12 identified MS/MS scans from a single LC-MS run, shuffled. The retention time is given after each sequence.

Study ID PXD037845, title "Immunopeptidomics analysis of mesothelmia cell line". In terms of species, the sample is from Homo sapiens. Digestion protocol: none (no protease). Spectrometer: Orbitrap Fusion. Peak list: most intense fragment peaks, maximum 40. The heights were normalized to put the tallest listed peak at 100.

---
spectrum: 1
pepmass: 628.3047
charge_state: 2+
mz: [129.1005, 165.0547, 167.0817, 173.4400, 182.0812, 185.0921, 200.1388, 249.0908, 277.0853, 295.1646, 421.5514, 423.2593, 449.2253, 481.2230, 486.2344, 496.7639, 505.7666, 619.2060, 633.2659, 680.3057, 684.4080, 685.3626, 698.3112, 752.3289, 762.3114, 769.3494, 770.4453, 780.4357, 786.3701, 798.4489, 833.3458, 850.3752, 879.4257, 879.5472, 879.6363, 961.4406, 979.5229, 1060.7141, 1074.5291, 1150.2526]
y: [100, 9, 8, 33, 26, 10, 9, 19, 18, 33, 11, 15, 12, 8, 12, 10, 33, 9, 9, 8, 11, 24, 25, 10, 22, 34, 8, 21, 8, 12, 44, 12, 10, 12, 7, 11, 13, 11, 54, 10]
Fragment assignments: 182.0812 [y1]; 249.0908 [a2]; 277.0853 [b2]; 295.1646 [y2]; 423.2593 [y3]; 481.2230 [b8++]; 486.2344 [ENNK internal]; 633.2659 [b5]; 698.3112 [b6-CH4SO]; 762.3114 [b6]; 769.3494 [b7-CH4SO]; 833.3458 [b7]; 961.4406 [b8]; 979.5229 [y8]; 1074.5291 [b9]
First choice: M[Oxidation]ENNKEAKLY (near certain, 99%)
RT: 22.6 min

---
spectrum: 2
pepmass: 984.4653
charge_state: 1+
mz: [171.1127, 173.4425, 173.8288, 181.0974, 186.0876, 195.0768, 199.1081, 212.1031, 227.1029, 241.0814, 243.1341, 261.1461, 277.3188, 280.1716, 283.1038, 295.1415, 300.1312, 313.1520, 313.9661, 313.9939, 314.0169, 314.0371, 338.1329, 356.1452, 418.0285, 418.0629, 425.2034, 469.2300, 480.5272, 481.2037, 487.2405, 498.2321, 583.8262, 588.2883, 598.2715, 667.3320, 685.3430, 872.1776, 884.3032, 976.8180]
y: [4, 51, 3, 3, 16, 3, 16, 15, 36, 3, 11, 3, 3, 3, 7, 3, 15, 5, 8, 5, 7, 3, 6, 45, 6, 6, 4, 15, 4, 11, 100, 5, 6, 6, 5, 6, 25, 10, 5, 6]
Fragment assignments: 171.1127 [PT-CO internal]; 181.0974 [PT-H2O internal]; 186.0876 [b2]; 199.1081 [PT internal]; 212.1031 [NP internal]; 227.1029 [PE internal]; 243.1341 [y2-H2O]; 261.1461 [y2]; 295.1415 [NPT-H2O internal]; 300.1312 [b3]; 313.1520 [NPT internal]; 338.1329 [PEE-H2O internal]; 356.1452 [PEE internal]; 425.2034 [PTPE internal]; 469.2300 [y4-H2O]; 481.2037 [b5-NH3]; 487.2405 [y4]; 498.2321 [b5]; 588.2883 [y5]; 667.3320 [y6-H2O]; 685.3430 [y6]
First choice: GQNPTPEEL (near certain, 99%)
RT: 42.4 min

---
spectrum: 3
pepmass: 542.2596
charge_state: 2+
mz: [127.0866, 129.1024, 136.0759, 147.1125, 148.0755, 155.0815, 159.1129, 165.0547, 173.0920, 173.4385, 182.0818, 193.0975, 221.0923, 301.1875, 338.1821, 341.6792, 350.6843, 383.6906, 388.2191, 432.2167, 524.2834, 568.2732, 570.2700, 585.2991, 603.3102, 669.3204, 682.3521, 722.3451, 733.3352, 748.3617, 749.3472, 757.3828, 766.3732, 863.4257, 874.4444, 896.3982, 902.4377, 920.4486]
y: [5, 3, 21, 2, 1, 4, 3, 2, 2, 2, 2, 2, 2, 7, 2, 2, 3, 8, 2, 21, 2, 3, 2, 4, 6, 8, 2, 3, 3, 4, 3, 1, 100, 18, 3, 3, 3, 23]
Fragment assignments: 127.0866 [GP-CO internal]; 136.0759 [immonium Y]; 155.0815 [GP internal]; 182.0818 [y1]; 193.0975 [a2]; 221.0923 [b2]; 383.6906 [y6++]; 432.2167 [y7++]; 568.2732 [y4]; 585.2991 [PTRTE internal]; 669.3204 [y5]; 682.3521 [PPTRTE internal]; 748.3617 [y6-H2O]; 749.3472 [y6-NH3]; 766.3732 [y6]; 863.4257 [y7]; 874.4444 [a8]; 902.4377 [b8]; 920.4486 [y8]
First choice: YGPPTRTEY (near certain, 99%)
RT: 32.0 min

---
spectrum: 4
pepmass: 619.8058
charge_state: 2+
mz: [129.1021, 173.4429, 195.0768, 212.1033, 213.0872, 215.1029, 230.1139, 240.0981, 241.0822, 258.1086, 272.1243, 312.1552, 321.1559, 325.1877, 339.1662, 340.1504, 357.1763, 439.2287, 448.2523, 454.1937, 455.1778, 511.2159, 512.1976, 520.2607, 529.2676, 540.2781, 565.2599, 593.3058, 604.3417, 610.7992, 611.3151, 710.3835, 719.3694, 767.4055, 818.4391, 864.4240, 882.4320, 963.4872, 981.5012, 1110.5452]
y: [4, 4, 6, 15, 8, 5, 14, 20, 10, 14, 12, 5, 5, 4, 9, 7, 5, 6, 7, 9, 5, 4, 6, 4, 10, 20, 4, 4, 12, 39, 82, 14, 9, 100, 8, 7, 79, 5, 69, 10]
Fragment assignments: 215.1029 [VD internal]; 230.1139 [a2]; 240.0981 [b2-H2O]; 241.0822 [b2-NH3]; 258.1086 [b2]; 272.1243 [VDG internal]; 321.1559 [y2-NH3]; 339.1662 [b3-H2O]; 340.1504 [b3-NH3]; 357.1763 [b3]; 439.2287 [y3]; 454.1937 [b4-H2O]; 455.1778 [b4-NH3]; 511.2159 [b5-H2O]; 512.1976 [b5-NH3]; 520.2607 [b10-H2O++]; 529.2676 [b10++]; 540.2781 [y4]; 593.3058 [y5-H2O]; 610.7992 [parent-H2O++]; 611.3151 [y5]; 710.3835 [y6]; 767.4055 [y7]; 864.4240 [y8-H2O]; 882.4320 [y8]; 963.4872 [y9-H2O]; 981.5012 [y9]; 1110.5452 [y10]
First choice: QEVDGVATTRY (near certain, 99%)
RT: 34.1 min

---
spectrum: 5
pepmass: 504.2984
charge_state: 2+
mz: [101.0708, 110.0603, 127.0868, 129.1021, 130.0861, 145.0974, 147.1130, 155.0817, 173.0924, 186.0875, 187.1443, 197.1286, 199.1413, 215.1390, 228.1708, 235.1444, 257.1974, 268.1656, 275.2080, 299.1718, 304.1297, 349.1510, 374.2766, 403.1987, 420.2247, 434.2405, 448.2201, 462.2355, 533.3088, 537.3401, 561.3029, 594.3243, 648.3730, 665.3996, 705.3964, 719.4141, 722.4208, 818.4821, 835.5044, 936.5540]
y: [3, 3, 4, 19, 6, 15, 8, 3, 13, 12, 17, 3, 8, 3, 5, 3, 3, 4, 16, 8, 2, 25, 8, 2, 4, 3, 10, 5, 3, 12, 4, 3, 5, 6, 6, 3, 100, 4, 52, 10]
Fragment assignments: 101.0708 [immonium Q]; 129.1021 [y1-H2O]; 130.0861 [y1-NH3]; 145.0974 [a2]; 147.1130 [y1]; 155.0817 [b2-H2O]; 173.0924 [b2]; 186.0875 [GQ internal]; 187.1443 [TI-CO internal]; 197.1286 [TI-H2O internal]; 215.1390 [TI internal]; 228.1708 [VK internal]; 257.1974 [y2-H2O]; 268.1656 [b3-H2O]; 275.2080 [y2]; 299.1718 [IGQ internal]; 349.1510 [GQY internal]; 374.2766 [y3]; 448.2201 [GQYV internal]; 462.2355 [IGQY internal]; 537.3401 [y4]; 648.3730 [y5-NH3]; 665.3996 [y5]; 705.3964 [y6-NH3]; 722.4208 [y6]; 818.4821 [y7-NH3]; 835.5044 [y7]; 936.5540 [y8]
First choice: ATIGQYVKK (near certain, 99%)
RT: 24.9 min

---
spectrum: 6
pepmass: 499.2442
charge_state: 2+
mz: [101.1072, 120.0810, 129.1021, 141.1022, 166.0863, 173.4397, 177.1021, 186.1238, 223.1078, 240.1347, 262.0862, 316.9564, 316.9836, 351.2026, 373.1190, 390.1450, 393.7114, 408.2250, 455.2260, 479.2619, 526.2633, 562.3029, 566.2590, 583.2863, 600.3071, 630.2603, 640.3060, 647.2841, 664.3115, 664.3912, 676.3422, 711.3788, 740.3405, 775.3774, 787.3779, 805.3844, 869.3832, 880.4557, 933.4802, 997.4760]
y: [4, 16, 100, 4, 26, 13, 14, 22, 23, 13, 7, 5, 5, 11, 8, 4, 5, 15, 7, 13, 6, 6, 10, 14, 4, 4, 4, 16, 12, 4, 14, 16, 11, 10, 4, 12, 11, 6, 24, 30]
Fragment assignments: 101.1072 [a1]; 120.0810 [immonium F]; 166.0863 [y1]; 223.1078 [y2]; 240.1347 [y5++]; 351.2026 [y3]; 390.1450 [NM[Oxidation]AG internal]; 408.2250 [y4]; 455.2260 [b4-CH4SO]; 479.2619 [y5]; 526.2633 [b5-CH4SO]; 562.3029 [y6-CH4SO]; 583.2863 [b6-CH4SO]; 630.2603 [b6-NH3]; 647.2841 [b6]; 676.3422 [y7-CH4SO]; 711.3788 [b7-CH4SO]; 740.3405 [y7]; 775.3774 [b7]; 805.3844 [y8-CH4SO]; 869.3832 [y8]; 997.4760 [parent]
First choice: KENM[Oxidation]AGKGF (near certain, 99%)
RT: 19.3 min

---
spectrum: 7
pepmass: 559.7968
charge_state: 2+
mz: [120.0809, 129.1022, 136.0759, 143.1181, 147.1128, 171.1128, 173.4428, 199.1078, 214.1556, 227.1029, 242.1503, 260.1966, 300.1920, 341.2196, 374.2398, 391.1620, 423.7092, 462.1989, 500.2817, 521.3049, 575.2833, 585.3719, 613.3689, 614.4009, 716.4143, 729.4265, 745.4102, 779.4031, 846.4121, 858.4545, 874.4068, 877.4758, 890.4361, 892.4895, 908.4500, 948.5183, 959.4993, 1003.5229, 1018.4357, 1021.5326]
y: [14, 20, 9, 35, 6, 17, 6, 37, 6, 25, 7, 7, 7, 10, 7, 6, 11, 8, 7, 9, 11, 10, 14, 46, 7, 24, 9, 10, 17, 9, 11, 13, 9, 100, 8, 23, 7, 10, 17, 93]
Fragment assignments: 136.0759 [immonium Y]; 199.1078 [a2]; 227.1029 [b2]; 614.4009 [y6]; 729.4265 [y7]; 846.4121 [a8]; 874.4068 [b8]; 892.4895 [y8]; 1003.5229 [y9-H2O]; 1021.5326 [y9]
First choice: PEYDGRGVLI (near certain, 99%)
RT: 54.4 min

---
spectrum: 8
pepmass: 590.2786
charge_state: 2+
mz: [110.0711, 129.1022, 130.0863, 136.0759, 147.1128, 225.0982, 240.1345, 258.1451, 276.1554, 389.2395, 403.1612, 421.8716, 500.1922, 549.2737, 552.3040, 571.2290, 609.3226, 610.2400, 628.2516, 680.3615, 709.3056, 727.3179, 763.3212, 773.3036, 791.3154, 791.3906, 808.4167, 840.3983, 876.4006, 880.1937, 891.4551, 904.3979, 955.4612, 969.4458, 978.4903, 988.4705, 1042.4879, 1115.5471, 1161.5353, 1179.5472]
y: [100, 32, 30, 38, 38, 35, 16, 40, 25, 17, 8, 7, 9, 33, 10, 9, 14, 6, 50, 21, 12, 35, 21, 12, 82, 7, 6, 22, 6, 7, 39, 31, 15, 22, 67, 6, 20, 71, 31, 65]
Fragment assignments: 110.0711 [immonium H]; 129.1022 [y1-H2O]; 130.0863 [y1-NH3]; 136.0759 [immonium Y]; 147.1128 [y1]; 225.0982 [b2]; 258.1451 [y2-H2O]; 276.1554 [y2]; 389.2395 [y3]; 500.1922 [b4]; 552.3040 [y4]; 571.2290 [b5]; 609.3226 [y5]; 610.2400 [b6-H2O]; 628.2516 [b6]; 680.3615 [y6]; 727.3179 [b7-CH4SO]; 763.3212 [a7]; 773.3036 [b7-H2O]; 791.3154 [b7]; 791.3906 [y7-NH3]; 808.4167 [y7]; 840.3983 [b8-CH4SO]; 876.4006 [a8]; 891.4551 [y8-CH4SO]; 904.3979 [b8]; 955.4612 [y8]; 969.4458 [b9-CH4SO]; 978.4903 [y9-CH4SO]; 1042.4879 [y9]; 1179.5472 [parent]
First choice: HSM[Oxidation]QAGYLEK (near certain, 99%)
RT: 21.1 min

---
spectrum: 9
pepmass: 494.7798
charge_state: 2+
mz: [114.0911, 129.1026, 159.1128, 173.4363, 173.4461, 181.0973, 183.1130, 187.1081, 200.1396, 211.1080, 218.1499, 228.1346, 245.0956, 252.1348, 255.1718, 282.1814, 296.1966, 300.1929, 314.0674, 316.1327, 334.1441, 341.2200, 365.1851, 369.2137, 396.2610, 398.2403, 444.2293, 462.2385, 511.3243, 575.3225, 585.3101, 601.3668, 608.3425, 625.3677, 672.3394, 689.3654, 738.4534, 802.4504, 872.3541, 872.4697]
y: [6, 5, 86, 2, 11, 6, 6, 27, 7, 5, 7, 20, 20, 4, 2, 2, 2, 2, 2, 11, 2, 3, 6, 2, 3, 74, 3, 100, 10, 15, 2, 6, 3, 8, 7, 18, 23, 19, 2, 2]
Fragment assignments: 129.1026 [y1-H2O]; 159.1128 [a2]; 187.1081 [b2]; 200.1396 [y2-H2O]; 218.1499 [y2]; 228.1346 [LN internal]; 245.0956 [PM[Oxidation] internal]; 282.1814 [b3-H2O]; 300.1929 [b3]; 316.1327 [PM[Oxidation]A internal]; 341.2200 [LNI internal]; 365.1851 [y3]; 398.2403 [y4-CH4SO]; 444.2293 [y4-H2O]; 462.2385 [y4]; 511.3243 [y5-CH4SO]; 575.3225 [y5]; 625.3677 [y6-CH4SO]; 672.3394 [y6-NH3]; 689.3654 [y6]; 738.4534 [y7-CH4SO]; 802.4504 [y7]
First choice: SVLNIPM[Oxidation]AK (near certain, 99%)
RT: 43.5 min

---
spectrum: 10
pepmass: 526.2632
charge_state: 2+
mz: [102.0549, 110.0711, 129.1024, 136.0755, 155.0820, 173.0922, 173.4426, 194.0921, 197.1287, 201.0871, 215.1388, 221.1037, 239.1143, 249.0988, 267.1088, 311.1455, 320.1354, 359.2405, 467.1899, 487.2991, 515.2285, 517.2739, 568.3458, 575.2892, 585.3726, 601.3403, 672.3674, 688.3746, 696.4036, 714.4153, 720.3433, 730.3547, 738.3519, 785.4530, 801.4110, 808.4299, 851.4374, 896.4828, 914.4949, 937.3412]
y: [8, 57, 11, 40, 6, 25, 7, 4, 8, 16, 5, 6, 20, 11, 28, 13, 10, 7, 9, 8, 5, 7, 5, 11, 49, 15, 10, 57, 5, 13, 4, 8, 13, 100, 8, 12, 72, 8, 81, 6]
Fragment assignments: 102.0549 [immonium E]; 136.0755 [immonium Y]; 173.0922 [a2]; 201.0871 [b2]; 359.2405 [y3]; 487.2991 [y4]; 601.3403 [y5]; 688.3746 [y6]; 851.4374 [y7]
First choice: AEYSNQARL (near certain, 99%)
Apparently also in the isolation window: HEAEPVRTL [z=2] - 267.1088 [b2]; 467.1899 [b4]; 585.3726 [y5]; 714.4153 [y6]; 785.4530 [y7]; 914.4949 [y8]
RT: 28.4 min

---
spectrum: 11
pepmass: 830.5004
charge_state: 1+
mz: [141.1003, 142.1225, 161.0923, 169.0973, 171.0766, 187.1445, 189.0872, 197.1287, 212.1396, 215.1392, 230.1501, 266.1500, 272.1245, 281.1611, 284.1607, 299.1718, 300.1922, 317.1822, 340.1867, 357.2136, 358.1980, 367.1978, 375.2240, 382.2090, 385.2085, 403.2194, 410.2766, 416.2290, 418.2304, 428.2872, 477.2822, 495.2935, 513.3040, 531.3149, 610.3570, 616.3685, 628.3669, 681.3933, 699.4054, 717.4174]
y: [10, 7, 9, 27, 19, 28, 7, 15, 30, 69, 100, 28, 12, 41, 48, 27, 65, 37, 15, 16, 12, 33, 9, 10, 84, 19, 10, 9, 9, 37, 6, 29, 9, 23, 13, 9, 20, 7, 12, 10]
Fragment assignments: 161.0923 [TS-CO internal]; 169.0973 [PA internal]; 171.0766 [TS-H2O internal]; 187.1445 [a2]; 189.0872 [TS internal]; 212.1396 [TK-H2O internal]; 215.1392 [b2]; 230.1501 [TK internal]; 299.1718 [STK-H2O internal]; 300.1922 [y3]; 317.1822 [STK internal]; 375.2240 [a4]; 385.2085 [b4-H2O]; 403.2194 [b4]; 410.2766 [y4-H2O]; 418.2304 [TSTK internal]; 428.2872 [y4]; 513.3040 [b5-H2O]; 531.3149 [b5]; 610.3570 [b6-H2O]; 616.3685 [y6]; 628.3669 [b6]; 681.3933 [b7-H2O]; 699.4054 [b7]; 717.4174 [y7]
First choice: LTSTKPAL (near certain, 99%)
RT: 27.9 min

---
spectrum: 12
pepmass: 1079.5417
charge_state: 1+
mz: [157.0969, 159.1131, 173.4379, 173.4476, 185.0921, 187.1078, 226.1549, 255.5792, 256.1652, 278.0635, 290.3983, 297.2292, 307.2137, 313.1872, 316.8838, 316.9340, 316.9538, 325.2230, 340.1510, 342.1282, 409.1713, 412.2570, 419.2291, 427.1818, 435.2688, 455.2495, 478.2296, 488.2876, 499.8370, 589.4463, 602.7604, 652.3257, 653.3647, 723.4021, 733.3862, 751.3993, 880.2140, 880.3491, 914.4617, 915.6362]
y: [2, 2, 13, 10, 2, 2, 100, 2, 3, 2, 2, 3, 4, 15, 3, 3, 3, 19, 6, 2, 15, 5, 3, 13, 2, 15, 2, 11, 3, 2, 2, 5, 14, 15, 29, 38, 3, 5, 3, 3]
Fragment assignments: 313.1872 [SPK internal]; 325.2230 [PKV internal]; 340.1510 [b3]; 409.1713 [b4-H2O]; 412.2570 [VSPK internal]; 427.1818 [b4]; 488.2876 [PKVY internal]; 652.3257 [b6]; 653.3647 [y5]; 723.4021 [a7]; 733.3862 [b7-H2O]; 751.3993 [b7]; 914.4617 [b8]
First choice: [Gln->pyro-Glu]-QEVSPKVYF (near certain, 99%)
RT: 75.1 min